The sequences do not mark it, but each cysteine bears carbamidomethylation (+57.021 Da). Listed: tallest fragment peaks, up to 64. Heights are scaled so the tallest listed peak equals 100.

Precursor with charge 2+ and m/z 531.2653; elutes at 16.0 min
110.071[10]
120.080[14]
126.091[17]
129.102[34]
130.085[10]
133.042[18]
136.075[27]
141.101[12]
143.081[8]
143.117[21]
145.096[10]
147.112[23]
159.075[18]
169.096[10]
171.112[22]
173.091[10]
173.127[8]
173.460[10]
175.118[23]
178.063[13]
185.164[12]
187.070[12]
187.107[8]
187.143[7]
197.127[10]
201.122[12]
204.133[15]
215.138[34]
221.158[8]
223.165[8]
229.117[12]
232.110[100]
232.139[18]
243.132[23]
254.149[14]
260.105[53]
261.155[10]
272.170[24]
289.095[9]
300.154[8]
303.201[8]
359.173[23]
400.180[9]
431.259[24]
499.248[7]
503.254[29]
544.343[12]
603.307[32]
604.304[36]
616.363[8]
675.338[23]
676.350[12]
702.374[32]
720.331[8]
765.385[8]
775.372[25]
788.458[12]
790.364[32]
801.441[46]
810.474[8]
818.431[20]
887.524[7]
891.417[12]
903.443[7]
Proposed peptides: {"GTLDATGVDGR": "medium, 65%"}
Measured neutral mass: 1060.516 Da
Peaks accounted for:
110.071[10] (n/a)
120.080[14] (n/a)
126.091[17] (n/a)
129.102[34] (n/a)
130.085[10] (n/a)
133.042[18] (n/a)
136.075[27] (n/a)
141.101[12] (n/a)
143.081[8] (n/a)
143.117[21] (n/a)
145.096[10] (n/a)
147.112[23] (n/a)
159.075[18] (b(2))
169.096[10] (n/a)
171.112[22] (n/a)
173.091[10] (n/a)
173.127[8] (n/a)
173.460[10] (n/a)
175.118[23] (y(1))
178.063[13] (n/a)
185.164[12] (n/a)
187.070[12] (n/a)
187.107[8] (n/a)
187.143[7] (n/a)
197.127[10] (n/a)
201.122[12] (n/a)
204.133[15] (n/a)
215.138[34] (n/a)
221.158[8] (n/a)
223.165[8] (n/a)
229.117[12] (n/a)
232.110[100] (n/a)
232.139[18] (y(2))
243.132[23] (n/a)
254.149[14] (b(3)-H2O)
260.105[53] (n/a)
261.155[10] (n/a)
272.170[24] (n/a)
289.095[9] (n/a)
300.154[8] (n/a)
303.201[8] (n/a)
359.173[23] (n/a)
400.180[9] (n/a)
431.259[24] (n/a)
499.248[7] (n/a)
503.254[29] (y(5))
544.343[12] (n/a)
603.307[32] (n/a)
604.304[36] (y(6))
616.363[8] (n/a)
675.338[23] (y(7))
676.350[12] (n/a)
702.374[32] (n/a)
720.331[8] (n/a)
765.385[8] (n/a)
775.372[25] (n/a)
788.458[12] (n/a)
790.364[32] (y(8))
801.441[46] (n/a)
810.474[8] (n/a)
818.431[20] (n/a)
887.524[7] (n/a)
891.417[12] (n/a)
903.443[7] (y(9))

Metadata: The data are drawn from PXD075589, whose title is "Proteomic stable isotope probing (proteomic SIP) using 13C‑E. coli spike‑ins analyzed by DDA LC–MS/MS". Benchmarking of proteomic stable isotope probing: peptides from E. coli grown with defined 13C enrichment (2%, 5%, 50%) were spiked into mouse fecal microbiome peptides at 10:1 or 100:1 ratios, in triplicate. The aim was to assess detection and atom% quantification of labeled peptides in a complex community background. Fecal and culture pellets lysed in SDS/DTT with sonication, TCA/acetone precipitation, urea resolubilisation, iodoacetamide alkylation, FASP trypsin digestion, desalting; spike-in mixes analysed by nanoLC-MS/MS (XSelect CSH C18) on Orbitrap Fusion in DDA mode. Recorded for this sample: organism: mouse gut microbiome with Escherichia coli spike-in; material: feces peptides spiked with E. coli peptides; treatment: 13C-labeled E. coli peptide spike-in; dose: 50 atom% 13C. The peptides come from proteins digested with trypsin. Peptides were fragmented with HCD and the spectra were recorded on Orbitrap Fusion.